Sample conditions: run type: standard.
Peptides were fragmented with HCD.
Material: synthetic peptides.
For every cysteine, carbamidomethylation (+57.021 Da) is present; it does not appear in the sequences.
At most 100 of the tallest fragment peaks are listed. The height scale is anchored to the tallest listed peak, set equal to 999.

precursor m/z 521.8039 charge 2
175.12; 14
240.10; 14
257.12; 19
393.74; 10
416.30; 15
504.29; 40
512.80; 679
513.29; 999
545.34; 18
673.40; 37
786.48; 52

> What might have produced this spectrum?
QQIQEKLR [0.99]

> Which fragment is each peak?
y1 (175.12), b2-NH3 (240.10), b2 (257.12), y6++ (393.74), y3 (416.30), precursor-H2O++ (512.80), precursor-NH3++ (513.29), y4 (545.34), y5 (673.40), y6 (786.48)

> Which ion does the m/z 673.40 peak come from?
The ion y5 gives the peak at m/z 673.40; it corresponds to the last 5 residues (QEKLR), charge 1+.

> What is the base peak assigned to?
m/z 513.29 is assigned as precursor-NH3++, that is, the whole peptide after loss of ammonia.